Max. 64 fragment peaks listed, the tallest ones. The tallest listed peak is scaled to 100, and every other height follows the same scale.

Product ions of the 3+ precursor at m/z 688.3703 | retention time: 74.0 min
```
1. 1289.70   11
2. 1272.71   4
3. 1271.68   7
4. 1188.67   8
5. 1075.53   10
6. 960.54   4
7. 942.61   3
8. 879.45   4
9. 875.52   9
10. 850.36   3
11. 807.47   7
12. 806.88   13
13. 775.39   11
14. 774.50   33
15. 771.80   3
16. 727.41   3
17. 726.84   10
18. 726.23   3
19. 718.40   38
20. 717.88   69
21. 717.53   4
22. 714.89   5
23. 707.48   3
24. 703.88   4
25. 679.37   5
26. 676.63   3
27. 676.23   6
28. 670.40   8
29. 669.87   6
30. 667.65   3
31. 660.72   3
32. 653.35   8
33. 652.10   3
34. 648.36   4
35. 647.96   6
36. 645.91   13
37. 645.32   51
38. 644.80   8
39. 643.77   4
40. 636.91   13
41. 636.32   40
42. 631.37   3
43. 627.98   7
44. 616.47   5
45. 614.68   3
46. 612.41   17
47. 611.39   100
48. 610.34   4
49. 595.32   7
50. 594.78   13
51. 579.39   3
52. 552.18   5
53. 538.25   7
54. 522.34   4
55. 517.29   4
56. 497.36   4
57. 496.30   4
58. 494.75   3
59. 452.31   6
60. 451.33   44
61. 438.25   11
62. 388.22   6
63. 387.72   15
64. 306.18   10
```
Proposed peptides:
- (tmtpro)-VLVNDDDLTYC(cam)K(tmtpro) | almost certain, 99%
Chemical formula: C78[13C]14H149N17[15N]4O29S; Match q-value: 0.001; Neutral mass: 2062.089 Da; Termini: one end was not made by the enzyme; Stretches of unproven order: V1-V3, N4-D6
Peaks accounted for:
- 451.33: y1
- 611.39: y2
- 306.18: y2^2
- 774.50: y3
- 387.72: y3^2
- 875.52: y4
- 438.25: y4^2
- 616.47: b3
- 960.54: b6
- 1075.53: b7
- 1188.67: b8
- 594.78: b8^2
- 1289.70: b9
- 645.32: b9^2
- 726.84: b10^2
- 806.88: b11^2
- 1271.68: b9-H2O
- 636.32: b9-H2O^2
- 717.88: b10-H2O^2
- 452.31: y1 isotope
- 612.41: y2 isotope
- 775.39: y3 isotope

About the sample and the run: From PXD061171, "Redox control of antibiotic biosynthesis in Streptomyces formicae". This one is from Streptomyces formicae. Sample details: material: whole-cell biomass; medium: SFM agar; time: 5 days growth. Proteolysis: trypsin. Fragment spectra were generated by CID and measured on Orbitrap Eclipse. Fragment masses are of low resolution, good to about 0.5 m/z.